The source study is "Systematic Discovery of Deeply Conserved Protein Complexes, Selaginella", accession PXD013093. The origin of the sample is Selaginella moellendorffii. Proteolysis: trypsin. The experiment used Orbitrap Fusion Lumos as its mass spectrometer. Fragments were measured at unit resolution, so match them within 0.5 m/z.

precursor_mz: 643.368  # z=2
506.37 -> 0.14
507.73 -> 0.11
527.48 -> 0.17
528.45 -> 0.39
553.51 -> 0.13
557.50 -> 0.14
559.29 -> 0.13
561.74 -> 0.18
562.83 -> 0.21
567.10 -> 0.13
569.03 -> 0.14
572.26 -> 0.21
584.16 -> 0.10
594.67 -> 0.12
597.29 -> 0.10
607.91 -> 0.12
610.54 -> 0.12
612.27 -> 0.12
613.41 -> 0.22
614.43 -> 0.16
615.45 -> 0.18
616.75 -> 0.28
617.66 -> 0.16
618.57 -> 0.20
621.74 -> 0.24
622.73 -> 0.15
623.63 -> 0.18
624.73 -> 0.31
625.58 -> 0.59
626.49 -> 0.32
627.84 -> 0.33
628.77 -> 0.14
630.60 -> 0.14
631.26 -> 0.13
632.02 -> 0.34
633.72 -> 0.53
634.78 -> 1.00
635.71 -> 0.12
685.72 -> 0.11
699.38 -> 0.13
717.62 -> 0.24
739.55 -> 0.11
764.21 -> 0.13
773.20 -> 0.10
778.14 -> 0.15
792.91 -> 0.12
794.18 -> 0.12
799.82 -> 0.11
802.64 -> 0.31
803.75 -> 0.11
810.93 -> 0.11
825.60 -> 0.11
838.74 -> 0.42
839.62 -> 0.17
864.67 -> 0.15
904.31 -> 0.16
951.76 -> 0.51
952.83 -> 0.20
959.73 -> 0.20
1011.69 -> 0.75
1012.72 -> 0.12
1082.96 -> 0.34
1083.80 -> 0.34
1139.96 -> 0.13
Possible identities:
1) GLRPESVVLMGK [0.95]
PTMs: none | Chemical formula: C56H100N16O16S | Bond coverage: 7 of 11 | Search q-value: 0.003 | Measured neutral mass: 1284.721 Da | Order taken from the database: G1-R3, P4-E5, S6-V7
Assignments: 959.73 [y9], 553.51 [b5], 739.55 [b7 +SV], 838.74 [b8 +V], 951.76 [b9 +L], 1082.96 [b10 +M], 1139.96 [b11 +G], 634.78 [prec-H2O^2+], 839.62 [b8 isotope], 952.83 [b9 isotope]